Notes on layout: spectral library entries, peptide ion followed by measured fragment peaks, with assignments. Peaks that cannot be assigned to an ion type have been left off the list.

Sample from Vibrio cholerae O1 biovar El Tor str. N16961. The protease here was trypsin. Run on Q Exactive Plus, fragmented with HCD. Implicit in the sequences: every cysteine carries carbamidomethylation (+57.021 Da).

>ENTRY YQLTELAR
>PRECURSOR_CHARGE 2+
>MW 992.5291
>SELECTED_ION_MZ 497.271
mass,Rel. Int.,label
136.075,100,immonium Y
175.118,11,y1
215.139,3,internal LT
275.100,10,b2-NH3
292.128,31,b2
359.240,8,y3
488.282,4,y4
589.330,31,y5
702.413,81,y6
813.442,21,y7-NH3
830.468,8,y7
$$$$
Match confidence: 99%

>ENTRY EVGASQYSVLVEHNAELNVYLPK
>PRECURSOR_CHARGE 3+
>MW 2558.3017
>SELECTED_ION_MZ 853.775
mass,Rel. Int.,label
101.071,8,immonium Q
102.055,8,a1
110.071,7,immonium H
129.065,5,internal GA
129.102,16,y1-H2O
136.075,25,immonium Y
147.112,10,y1
159.076,4,internal AS
187.107,4,internal SV
198.086,8,internal SQ-H2O
201.123,97,a2
211.107,30,b2-H2O
216.097,23,internal SQ
226.154,15,y2-H2O
228.134,4,internal LN
229.117,20,b2
244.165,100,y2
268.128,29,b3-H2O
286.139,14,b3
292.129,4,internal QY
300.190,5,internal SVL
329.181,4,a4
339.165,26,b4-H2O
357.177,6,b4
357.248,18,y3
379.160,4,internal SQY
426.195,15,b5-H2O
520.310,12,y4
554.251,6,b6-H2O
619.380,3,y5
649.351,7,y11 2+
713.869,3,y12 2+
717.316,8,b7-H2O
733.431,6,y6
763.411,6,y13 2+
819.941,11,y14 2+
846.509,7,y7
869.467,6,y15 2+
912.994,18,y16 2+
975.551,6,y8
994.527,22,y17 2+
1020.506,5,b19 2+
1046.577,9,y9
1050.044,4,y18-NH3 2+
1050.538,7,y18-NH3 2+ isotope
1058.544,5,y18 2+
1093.552,4,y19-NH3 2+
1102.068,16,y19 2+
1160.627,15,y10
1166.110,11,y21 2+
1297.690,17,y11
1426.730,16,y12
1525.787,7,y13
1526.787,8,y13 isotope
1638.863,5,y14
$$$$
Match confidence: 99%